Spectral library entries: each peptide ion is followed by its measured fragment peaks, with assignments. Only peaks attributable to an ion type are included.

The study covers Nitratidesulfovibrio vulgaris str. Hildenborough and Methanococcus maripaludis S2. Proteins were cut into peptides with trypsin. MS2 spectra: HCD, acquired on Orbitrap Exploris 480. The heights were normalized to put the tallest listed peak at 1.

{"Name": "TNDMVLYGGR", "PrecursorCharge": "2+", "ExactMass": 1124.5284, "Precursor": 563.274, "peaks": [[136.076,0.16,"immonium Y"],[175.120,0.16,"y1"],[199.072,0.10,"b2-NH3"],[216.099,0.21,"b2"],[289.163,0.19,"y3"],[314.100,0.11,"b3-NH3"],[331.126,0.56,"b3"],[435.201,0.08,"y4-NH3"],[452.226,0.43,"y4"],[565.310,1.00,"y5"],[664.380,0.63,"y6"],[795.421,0.38,"y7"],[910.448,0.65,"y8"]]}
Conf.: 0.99

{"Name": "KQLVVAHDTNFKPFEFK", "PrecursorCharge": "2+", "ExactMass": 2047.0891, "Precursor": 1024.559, "peaks": [[129.103,0.31,"y1-H2O"],[370.247,0.14,"b3"],[469.315,0.27,"b4"],[568.387,0.20,"b5"],[639.421,0.22,"b6"],[667.347,1.00,"y5"],[776.483,0.18,"b7"],[795.445,0.14,"y6"],[877.976,0.17,"b15++"],[891.517,0.20,"b8"],[896.473,0.19,"y15++"],[951.498,0.32,"b16++"],[951.999,0.45,"y16-NH3++"],[960.512,0.19,"y16++"],[961.014,0.31,"y16++ 13C"],[1015.555,0.25,"precursor-H2O++"],[1016.040,0.51,"precursor-NH3++"],[1157.599,0.18,"y9"],[1253.677,0.14,"b11"],[1272.643,0.19,"y10"],[1381.770,0.45,"b12"],[1409.706,0.32,"y11"],[1480.729,0.39,"y12"],[1579.820,0.20,"y13"]]}
Conf.: 0.99